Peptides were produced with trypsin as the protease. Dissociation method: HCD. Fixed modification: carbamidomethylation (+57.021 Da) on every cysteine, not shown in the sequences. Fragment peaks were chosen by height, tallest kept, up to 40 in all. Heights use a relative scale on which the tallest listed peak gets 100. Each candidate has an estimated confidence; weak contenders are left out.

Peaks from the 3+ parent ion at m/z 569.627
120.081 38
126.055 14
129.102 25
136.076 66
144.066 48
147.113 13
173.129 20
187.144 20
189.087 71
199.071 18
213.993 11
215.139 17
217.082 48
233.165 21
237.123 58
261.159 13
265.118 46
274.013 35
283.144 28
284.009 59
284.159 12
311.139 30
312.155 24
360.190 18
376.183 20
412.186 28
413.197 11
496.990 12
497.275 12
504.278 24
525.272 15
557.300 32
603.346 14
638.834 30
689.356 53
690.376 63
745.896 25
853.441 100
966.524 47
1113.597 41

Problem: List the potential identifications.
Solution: DTLTYFIYSVKNDK (very strong)

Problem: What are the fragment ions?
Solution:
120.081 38 imm F
126.055 14 ?
129.102 25 y1-H2O
136.076 66 imm Y
144.066 48 ?
147.113 13 y1
173.129 20 ?
187.144 20 internal-TL-CO
189.087 71 a2
199.071 18 b2-H2O
213.993 11 ?
215.139 17 internal-TL
217.082 48 b2
233.165 21 internal-FI-CO
237.123 58 internal-TY-CO
261.159 13 internal-FI
265.118 46 internal-TY
274.013 35 ?
283.144 28 internal-YF-CO
284.009 59 ?
284.159 12 ?
311.139 30 internal-YF
312.155 24 b3-H2O
360.190 18 ?
376.183 20 y3
412.186 28 internal-TYF
413.197 11 ?
496.990 12 ?
497.275 12 ?
504.278 24 y4
525.272 15 internal-LTYF
557.300 32 y9++
603.346 14 y5
638.834 30 y10++
689.356 53 y11++
690.376 63 y6
745.896 25 y12++
853.441 100 y7
966.524 47 y8
1113.597 41 y9

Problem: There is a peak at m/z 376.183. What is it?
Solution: m/z 376.183 is assigned as y3, that is, the last 3 residues (NDK), charge 1+.

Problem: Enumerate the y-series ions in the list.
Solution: y1, y3, y4, y5, y6, y7, y8, y9, y10, y11 and y12.

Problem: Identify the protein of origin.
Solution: Histone deacetylase complex subunit SAP30 (SAP30, O75446), residues 195 to 208.

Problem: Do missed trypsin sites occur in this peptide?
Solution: 1: after K11.